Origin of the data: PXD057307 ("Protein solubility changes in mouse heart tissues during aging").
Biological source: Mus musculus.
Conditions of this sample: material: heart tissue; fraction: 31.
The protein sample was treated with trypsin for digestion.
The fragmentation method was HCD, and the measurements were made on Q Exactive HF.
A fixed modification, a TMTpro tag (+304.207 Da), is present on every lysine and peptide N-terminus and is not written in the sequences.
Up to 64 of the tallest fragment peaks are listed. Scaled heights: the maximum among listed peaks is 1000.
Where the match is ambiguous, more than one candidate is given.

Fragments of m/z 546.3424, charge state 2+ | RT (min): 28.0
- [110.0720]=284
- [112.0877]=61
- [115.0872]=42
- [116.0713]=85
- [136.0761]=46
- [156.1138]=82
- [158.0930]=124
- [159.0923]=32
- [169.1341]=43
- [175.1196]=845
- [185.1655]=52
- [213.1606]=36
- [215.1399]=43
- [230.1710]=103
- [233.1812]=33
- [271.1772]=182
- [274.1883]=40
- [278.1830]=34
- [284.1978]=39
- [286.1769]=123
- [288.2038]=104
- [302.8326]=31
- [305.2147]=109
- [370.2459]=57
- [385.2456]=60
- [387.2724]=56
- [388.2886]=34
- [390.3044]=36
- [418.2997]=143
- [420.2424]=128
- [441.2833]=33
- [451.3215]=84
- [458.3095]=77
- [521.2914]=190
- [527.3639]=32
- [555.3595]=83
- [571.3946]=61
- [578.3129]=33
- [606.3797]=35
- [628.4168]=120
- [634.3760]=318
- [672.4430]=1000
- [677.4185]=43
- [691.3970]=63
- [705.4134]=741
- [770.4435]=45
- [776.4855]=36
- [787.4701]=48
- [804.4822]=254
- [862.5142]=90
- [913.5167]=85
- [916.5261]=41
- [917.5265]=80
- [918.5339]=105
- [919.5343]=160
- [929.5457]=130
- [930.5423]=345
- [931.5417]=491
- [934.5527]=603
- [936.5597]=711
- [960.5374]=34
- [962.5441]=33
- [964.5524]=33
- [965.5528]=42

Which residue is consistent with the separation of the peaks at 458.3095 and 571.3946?
A residue mass of 113.0841, that of leucine or isoleucine (L/I), matches the observed gap of 113.0851.

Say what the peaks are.
y1 +R at 175.1196, y2 +I at 288.2038, y3 +V at 387.2724, y4 +A at 458.3095, y5 +L at 571.3946, y6 +T at 672.4430, b1 +D at 420.2424, b2 +T at 521.2914, b3 +L at 634.3760, b4 +A at 705.4134, b5 +V at 804.4822, y1-NH3 at 158.0930, y2-NH3 at 271.1772, y3-NH3 at 370.2459, y4-NH3 at 441.2833, a3 at 606.3797, a4 at 677.4185, a5 at 776.4855, int VI-CO at 185.1655, int VI at 213.1606, int TL at 215.1399, int LAV at 284.1978, int TLA at 286.1769, int TLAV at 385.2456, R-NH3 immonium at 112.0877, intact tag at 305.2147

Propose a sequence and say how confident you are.
DTLAVIR
Probability: 0.99
Other contenders: none

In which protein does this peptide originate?
RING finger and SPRY domain-containing protein 1 (Rspry1, Q8BVR6), residues 106 to 112; number of other genes with the same peptide: 1.

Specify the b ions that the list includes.
b1, b2, b3, b4 and b5.

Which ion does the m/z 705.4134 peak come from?
At m/z 705.4134 the ion is b4, which denotes the first 4 residues (DTLA), charge 1+.